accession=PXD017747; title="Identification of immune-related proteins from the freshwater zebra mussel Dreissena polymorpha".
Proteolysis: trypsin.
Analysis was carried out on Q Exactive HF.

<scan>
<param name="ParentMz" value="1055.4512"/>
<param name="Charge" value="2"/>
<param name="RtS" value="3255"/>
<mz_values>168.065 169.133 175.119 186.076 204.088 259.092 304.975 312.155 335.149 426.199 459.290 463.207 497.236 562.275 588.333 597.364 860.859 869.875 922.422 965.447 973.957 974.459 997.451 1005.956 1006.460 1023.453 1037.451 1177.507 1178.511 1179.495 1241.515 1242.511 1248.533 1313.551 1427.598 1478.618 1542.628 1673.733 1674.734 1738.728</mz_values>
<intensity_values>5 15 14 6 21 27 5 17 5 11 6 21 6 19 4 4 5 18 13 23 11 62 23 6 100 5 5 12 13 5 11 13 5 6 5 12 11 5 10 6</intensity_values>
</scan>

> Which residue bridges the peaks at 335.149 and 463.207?
Gap of 128.058 observed, consistent with residue mass 128.059 for glutamine (Q).

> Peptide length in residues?
18 residues in total.

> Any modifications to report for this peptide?
Yes, it is modified: deamidation on N7, oxidation on M10, carbamidomethylation on C12 and carbamidomethylation on C17.

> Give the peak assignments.
y1 = 175.119, y2 = 335.149, y3 = 463.207, y4 = 562.275, y7 = 922.422, y8 = 1037.451, y10 = 1241.515, y12 = 1427.598, y13 = 1542.628, y15 = 1738.728, y15²⁺ = 869.875, b2 = 259.092, y10-CH4SO = 1177.507, y15-H2O²⁺ = 860.859, precursor-CH4SO²⁺ = 1023.453, internal-PVD = 312.155, y10-CH4SO isotope = 1178.511, y10 isotope = 1242.511

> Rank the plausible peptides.
EEIPVDN[Deamidated]AGM[Oxidation]DC[Carbamidomethyl]SIVQC[Carbamidomethyl]R (highly likely, 90%)

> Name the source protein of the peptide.
Uncharacterized protein (DPMN_108189, A0A9D4QKP6), residues 832 to 849.